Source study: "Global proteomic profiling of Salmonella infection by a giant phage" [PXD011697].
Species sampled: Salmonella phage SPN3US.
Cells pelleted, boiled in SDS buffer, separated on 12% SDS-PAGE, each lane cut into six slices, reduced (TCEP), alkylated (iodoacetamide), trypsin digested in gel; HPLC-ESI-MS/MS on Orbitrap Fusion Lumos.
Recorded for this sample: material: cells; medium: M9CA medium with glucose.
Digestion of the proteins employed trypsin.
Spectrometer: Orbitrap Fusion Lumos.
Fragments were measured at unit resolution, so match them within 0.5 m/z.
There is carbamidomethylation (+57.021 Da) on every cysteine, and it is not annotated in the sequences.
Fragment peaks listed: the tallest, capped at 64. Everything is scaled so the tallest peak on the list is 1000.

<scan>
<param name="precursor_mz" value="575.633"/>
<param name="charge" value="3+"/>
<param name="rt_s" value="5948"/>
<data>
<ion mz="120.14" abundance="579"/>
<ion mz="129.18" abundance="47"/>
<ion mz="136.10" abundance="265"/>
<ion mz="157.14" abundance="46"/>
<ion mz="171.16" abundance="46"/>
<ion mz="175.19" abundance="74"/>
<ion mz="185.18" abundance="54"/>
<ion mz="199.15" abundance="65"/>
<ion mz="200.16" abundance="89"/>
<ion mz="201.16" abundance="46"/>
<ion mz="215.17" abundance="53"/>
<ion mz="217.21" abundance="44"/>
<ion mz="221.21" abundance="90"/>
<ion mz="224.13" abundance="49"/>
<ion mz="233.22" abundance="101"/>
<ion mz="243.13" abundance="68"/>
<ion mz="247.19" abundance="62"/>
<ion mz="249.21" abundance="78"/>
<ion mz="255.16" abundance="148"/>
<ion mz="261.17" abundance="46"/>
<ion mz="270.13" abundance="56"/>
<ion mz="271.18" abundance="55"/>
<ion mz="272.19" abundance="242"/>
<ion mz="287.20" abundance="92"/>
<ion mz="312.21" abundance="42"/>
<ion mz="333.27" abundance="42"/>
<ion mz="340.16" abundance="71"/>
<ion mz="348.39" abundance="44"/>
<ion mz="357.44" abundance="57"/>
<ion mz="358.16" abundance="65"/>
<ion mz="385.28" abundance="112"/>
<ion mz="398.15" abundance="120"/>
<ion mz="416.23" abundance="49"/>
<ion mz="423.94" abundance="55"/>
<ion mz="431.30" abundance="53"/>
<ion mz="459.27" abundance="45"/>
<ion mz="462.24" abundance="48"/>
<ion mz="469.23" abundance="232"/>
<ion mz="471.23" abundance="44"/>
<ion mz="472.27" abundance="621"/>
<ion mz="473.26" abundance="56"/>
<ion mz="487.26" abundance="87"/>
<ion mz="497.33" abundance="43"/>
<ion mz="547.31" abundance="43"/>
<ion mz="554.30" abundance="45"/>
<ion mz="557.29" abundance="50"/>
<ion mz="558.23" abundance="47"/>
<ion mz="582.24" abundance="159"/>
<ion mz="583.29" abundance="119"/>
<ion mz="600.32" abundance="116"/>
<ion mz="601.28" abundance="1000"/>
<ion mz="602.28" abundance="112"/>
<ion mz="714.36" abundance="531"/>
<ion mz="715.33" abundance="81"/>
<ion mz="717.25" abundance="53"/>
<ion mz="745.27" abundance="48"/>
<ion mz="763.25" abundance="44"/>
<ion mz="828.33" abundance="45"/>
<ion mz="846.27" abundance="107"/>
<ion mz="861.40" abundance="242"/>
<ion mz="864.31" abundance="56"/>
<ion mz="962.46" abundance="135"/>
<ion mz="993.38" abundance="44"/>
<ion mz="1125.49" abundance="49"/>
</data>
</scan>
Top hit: ESAQALYTFIESLPR
Confidence: 99%
Other contenders: none
Modified residues: none | Elemental formula: C78H121N19O25 | Precursor neutral mass: 1723.877 Da | Residues the ladder does not order: E1-S2, A3-Q4
Ions assigned:
ion	m/z
immonium F	120.14
immonium Y	136.10
y1-H2O	157.14
y1	175.19
b2-H2O	199.15
b2	217.21
y2-NH3	255.16
b3-H2O	270.13
y2	272.19
y3	385.28
b4-H2O	398.15
b4	416.23
y7++	431.30
a5	459.27
b5-H2O	469.23
y4	472.27
y4 13C	473.26
b5	487.26
b9-H2O++	497.33
b6-H2O	582.24
b6	600.32
y5	601.28
y5 13C	602.28
y6	714.36
y6 13C	715.33
b7	763.25
y7	861.40
b8	864.31
y8	962.46